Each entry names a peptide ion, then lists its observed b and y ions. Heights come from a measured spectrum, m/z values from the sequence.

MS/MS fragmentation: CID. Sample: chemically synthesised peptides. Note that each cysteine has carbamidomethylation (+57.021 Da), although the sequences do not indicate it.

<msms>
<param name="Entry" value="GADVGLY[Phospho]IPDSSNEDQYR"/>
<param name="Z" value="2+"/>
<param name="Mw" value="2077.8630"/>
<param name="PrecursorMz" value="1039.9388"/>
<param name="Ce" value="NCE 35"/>
<mz_values>466.24 513.27 581.27 710.31 756.30 783.81 824.35 868.86 869.38 911.39 918.40 966.43 975.91 998.42 1011.43 1081.46 1113.44 1168.49 1210.50 1255.52 1323.58 1369.57 1498.61 1566.61 1613.64 1679.69 1736.72 1904.76</mz_values>
<intensity_values>2.0 5.0 2.0 2.0 16.0 1.0 5.0 6.0 48.0 4.0 7.0 4.0 7.0 15.0 3.0 3.0 3.0 1.0 100.0 2.0 24.0 1.0 1.0 13.0 1.0 2.0 4.0 1.0</intensity_values>
<assignment>"y3" "b6" "y4" "y5" "b7" "y12^2" "y6" "y14^2" "b8" "y7" "y15^2" "b9" "y16^2" "y8" "y17^2" "b10" "y9" "b11" "y10" "b12" "y11" "b13" "b14" "y12" "b15" "y13" "y14" "b17"</assignment>
</msms>

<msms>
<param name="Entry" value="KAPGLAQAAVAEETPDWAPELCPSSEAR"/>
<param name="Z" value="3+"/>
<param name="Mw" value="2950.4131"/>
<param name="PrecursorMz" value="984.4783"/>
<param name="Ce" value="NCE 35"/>
<mz_values>462.23 467.30 538.33 573.27 608.78 618.83 646.32 666.39 669.36 701.82 737.43 775.40 806.35 807.86 808.47 858.39 868.44 903.95 907.54 919.43 922.91 952.48 1017.00 1022.95 1048.47 1072.48 1073.54 1107.62 1145.53 1153.56 1207.55 1216.56 1236.66 1245.60 1337.71 1353.64 1376.65 1389.16 1402.64 1549.79 1614.72 1715.77 1735.86 1806.90</mz_values>
<intensity_values>2.0 2.0 2.0 23.0 5.0 2.0 33.0 1.0 8.0 2.0 2.0 5.0 28.0 29.0 24.0 10.0 19.0 79.0 10.0 8.0 3.0 2.0 4.0 6.0 2.0 2.0 21.0 3.0 100.0 26.0 1.0 23.0 6.0 2.0 16.0 3.0 6.0 2.0 2.0 2.0 9.0 1.0 2.0 10.0</intensity_values>
<assignment>"y4" "b5" "b6" "y10^2" "y11^2" "b13^2" "y6" "b7" "b14^2" "y12^2" "b8" "b16^2" "y7" "y14^2" "b9" "y15^2" "b17^2" "b18^2" "b10" "y8" "y16^2" "b19^2" "b20^2" "y18^2" "y9" "y19^2" "b21^2" "b12" "y10" "b22^2" "y22^2" "y11" "b13" "b24^2" "b14" "b26^2" "y26^2" "b27^2" "y12" "b16" "y14" "y15" "b17" "b18"</assignment>
</msms>

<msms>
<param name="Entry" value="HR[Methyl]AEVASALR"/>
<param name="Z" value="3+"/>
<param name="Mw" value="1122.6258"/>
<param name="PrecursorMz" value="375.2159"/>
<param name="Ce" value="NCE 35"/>
<mz_values>154.60 175.12 190.11 223.64 254.63 259.16 288.20 304.17 308.18 308.69 339.69 359.24 383.20 418.72 446.27 475.26 493.79 508.26 517.31 607.33 616.38 678.37 816.46 836.44</mz_values>
<intensity_values>7.0 9.0 4.0 6.0 52.0 7.0 17.0 59.0 5.0 1.0 76.0 33.0 8.0 10.0 100.0 3.0 15.0 21.0 58.0 25.0 10.0 6.0 1.0 2.0</intensity_values>
<assignment>"b2^2" "y1" "b3^2" "y4^2" "b4^2" "y5^2" "y2" "b5^2" "b2" "y6^2" "b6^2" "y3" "b7^2" "b8^2" "y4" "b9^2" "y9^2" "b4" "y5" "b5" "y6" "b6" "y8" "b8"</assignment>
</msms>

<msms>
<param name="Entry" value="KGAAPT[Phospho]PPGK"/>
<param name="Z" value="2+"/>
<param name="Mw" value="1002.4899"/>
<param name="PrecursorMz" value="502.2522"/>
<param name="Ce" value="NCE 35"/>
<mz_values>204.13 257.16 301.19 303.64 328.20 374.18 398.24 400.69 409.69 425.25 438.20 579.25 606.26 676.31 747.34 818.38 857.39 875.40</mz_values>
<intensity_values>1.0 2.0 3.0 1.0 14.0 1.0 100.0 2.0 2.0 12.0 4.0 2.0 23.0 16.0 4.0 2.0 1.0 21.0</intensity_values>
<assignment>"y2" "b3" "y3" "b6^2" "b4" "y7^2" "y4" "b8^2" "y8^2" "b5" "y9^2" "y5" "b6" "y6" "y7" "y8" "b9" "y9"</assignment>
</msms>

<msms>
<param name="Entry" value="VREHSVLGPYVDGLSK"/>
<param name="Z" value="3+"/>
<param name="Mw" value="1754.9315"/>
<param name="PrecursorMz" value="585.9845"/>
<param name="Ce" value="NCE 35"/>
<mz_values>234.14 261.64 305.16 354.69 404.25 411.24 439.75 468.25 488.27 519.28 522.28 524.79 569.80 574.32 609.31 618.35 619.34 676.85 705.36 708.38 761.90 781.41 805.42 821.46 878.46 935.48 1048.57</mz_values>
<intensity_values>1.0 3.0 10.0 26.0 5.0 34.0 100.0 19.0 2.0 7.0 6.0 9.0 5.0 5.0 5.0 9.0 6.0 6.0 3.0 16.0 2.0 6.0 3.0 15.0 44.0 36.0 16.0</intensity_values>
<assignment>"y2" "b4^2" "b5^2" "b6^2" "y4" "b7^2" "b8^2" "y9^2" "b9^2" "y5" "b4" "y10^2" "b10^2" "y11^2" "b5" "y6" "b11^2" "b12^2" "b13^2" "b6" "b14^2" "y7" "b15^2" "b7" "y8" "y9" "y10"</assignment>
</msms>

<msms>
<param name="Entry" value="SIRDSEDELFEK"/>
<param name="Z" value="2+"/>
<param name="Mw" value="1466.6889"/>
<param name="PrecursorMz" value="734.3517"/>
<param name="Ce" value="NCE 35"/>
<mz_values>276.16 357.22 390.69 423.22 466.70 472.25 523.24 536.31 559.28 596.78 634.29 661.30 665.35 688.33 690.84 780.38 803.35 909.42 932.40 996.45 1045.48 1111.48 1192.55 1321.59</mz_values>
<intensity_values>12.0 5.0 1.0 25.0 3.0 13.0 5.0 31.0 3.0 3.0 4.0 1.0 62.0 18.0 2.0 12.0 100.0 2.0 71.0 12.0 83.0 11.0 65.0 63.0</intensity_values>
<assignment>"y2" "b3" "y6^2" "y3" "b8^2" "b4" "b9^2" "y4" "b5" "b10^2" "y10^2" "b11^2" "y5" "b6" "y11^2" "y6" "b7" "y7" "b8" "y8" "b9" "y9" "b10" "b11"</assignment>
</msms>

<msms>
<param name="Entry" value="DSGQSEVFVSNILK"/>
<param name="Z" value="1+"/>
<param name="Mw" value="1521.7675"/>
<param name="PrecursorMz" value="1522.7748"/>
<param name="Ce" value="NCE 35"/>
<mz_values>487.32 574.36 604.22 673.42 703.29 820.49 850.36 919.56 949.43 1036.46 1048.60 1135.64 1150.50 1263.59 1320.72 1376.67 1407.75</mz_values>
<intensity_values>4.0 26.0 2.0 16.0 7.0 31.0 12.0 17.0 17.0 5.0 5.0 12.0 4.0 39.0 17.0 9.0 100.0</intensity_values>
<assignment>"y4" "y5" "b6" "y6" "b7" "y7" "b8" "y8" "b9" "b10" "y9" "y10" "b11" "b12" "y12" "b13" "y13"</assignment>
</msms>

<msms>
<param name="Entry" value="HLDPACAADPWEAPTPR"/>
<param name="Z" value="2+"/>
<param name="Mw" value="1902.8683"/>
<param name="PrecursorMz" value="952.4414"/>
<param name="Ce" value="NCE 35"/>
<mz_values>366.18 418.69 470.27 524.73 534.27 541.31 570.28 605.80 670.35 682.29 694.30 717.81 721.33 765.33 766.34 769.86 816.86 827.37 836.37 856.43 865.39 883.91 1048.45 1068.51 1139.55 1210.59 1234.53 1363.57 1370.62 1434.61 1441.65 1538.71 1632.71 1653.73 1766.82</mz_values>
<intensity_values>27.0 8.0 16.0 3.0 4.0 58.0 2.0 1.0 6.0 1.0 11.0 5.0 3.0 15.0 4.0 14.0 2.0 6.0 28.0 5.0 3.0 2.0 3.0 17.0 21.0 21.0 11.0 23.0 8.0 16.0 7.0 100.0 2.0 44.0 2.0</intensity_values>
<assignment>"b3" "b8^2" "y4" "b10^2" "b5" "y5" "y10^2" "y11^2" "y6" "b12^2" "b6" "b13^2" "y13^2" "b7" "b14^2" "y14^2" "b15^2" "y15^2" "b8" "y7" "b16^2" "y16^2" "b10" "y9" "y10" "y11" "b11" "b12" "y12" "b13" "y13" "y14" "b15" "y15" "y16"</assignment>
</msms>

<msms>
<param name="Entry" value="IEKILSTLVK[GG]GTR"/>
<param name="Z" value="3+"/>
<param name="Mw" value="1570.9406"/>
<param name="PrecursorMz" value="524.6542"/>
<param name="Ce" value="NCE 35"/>
<mz_values>175.12 243.13 276.17 288.17 333.19 337.70 371.23 393.24 394.24 444.77 449.78 484.31 488.28 499.32 544.82 575.33 597.40 601.37 620.39 648.90 665.41 674.39 684.43 699.42 729.94 785.48 787.48 888.53 898.56 975.56 997.63</mz_values>
<intensity_values>7.0 18.0 10.0 16.0 100.0 41.0 5.0 4.0 21.0 9.0 28.0 10.0 17.0 30.0 7.0 92.0 26.0 9.0 62.0 7.0 48.0 54.0 7.0 8.0 18.0 17.0 10.0 1.0 23.0 2.0 16.0</intensity_values>
<assignment>"y1" "b2" "y2" "y4^2" "y3" "y5^2" "b3" "b7^2" "y6^2" "y7^2" "b8^2" "b4" "y8^2" "b9^2" "y9^2" "y4" "b5" "y10^2" "b10^2" "b11^2" "y11^2" "y5" "b6" "b12^2" "y12^2" "b7" "y6" "y7" "b8" "y8" "b9"</assignment>
</msms>

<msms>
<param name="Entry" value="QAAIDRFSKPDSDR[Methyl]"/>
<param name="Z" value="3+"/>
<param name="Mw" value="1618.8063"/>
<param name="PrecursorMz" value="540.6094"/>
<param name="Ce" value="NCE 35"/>
<mz_values>189.13 200.10 253.61 271.14 302.14 328.18 366.19 391.19 401.71 409.70 445.23 483.24 499.25 506.22 509.28 557.80 561.29 603.27 615.32 618.80 655.35 658.83 675.34 710.86 716.35 731.37 746.38 802.42 818.40 889.45 965.47 1017.55</mz_values>
<intensity_values>25.0 6.0 1.0 5.0 38.0 1.0 5.0 27.0 3.0 3.0 6.0 9.0 12.0 13.0 21.0 3.0 66.0 100.0 10.0 21.0 6.0 1.0 24.0 48.0 23.0 3.0 18.0 5.0 6.0 2.0 1.0 3.0</intensity_values>
<assignment>"y1" "b2" "y4^2" "b3" "y5^2" "b6^2" "y6^2" "y3" "b7^2" "y7^2" "b8^2" "y8^2" "b5" "y4" "b9^2" "b10^2" "y9^2" "y5" "b11^2" "y10^2" "b6" "b12^2" "y11^2" "y12^2" "b13^2" "y6" "y13^2" "b7" "y7" "b8" "y8" "b9"</assignment>
</msms>

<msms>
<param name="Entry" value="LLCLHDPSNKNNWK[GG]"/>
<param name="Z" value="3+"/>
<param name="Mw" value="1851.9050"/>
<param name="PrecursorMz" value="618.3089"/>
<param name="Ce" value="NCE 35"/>
<mz_values>227.18 261.16 376.69 387.21 402.21 447.24 459.23 468.73 500.29 502.75 525.76 551.28 561.28 589.80 608.79 637.35 646.82 675.32 677.32 703.85 733.86 752.38 796.89 803.42 813.88 870.42 917.46 936.46 1050.50 1101.54</mz_values>
<intensity_values>5.0 12.0 3.0 4.0 1.0 6.0 2.0 2.0 3.0 2.0 8.0 100.0 4.0 6.0 2.0 2.0 2.0 3.0 7.0 10.0 11.0 49.0 26.0 2.0 58.0 11.0 2.0 1.0 1.0 2.0</intensity_values>
<assignment>"b2" "y1" "b6^2" "b3" "y5^2" "y2" "y6^2" "b8^2" "b4" "y7^2" "b9^2" "y8^2" "y3" "b10^2" "y9^2" "b5" "b11^2" "y4" "y10^2" "b12^2" "y11^2" "b6" "b13^2" "y5" "y12^2" "y13^2" "y6" "b8" "b9" "y8"</assignment>
</msms>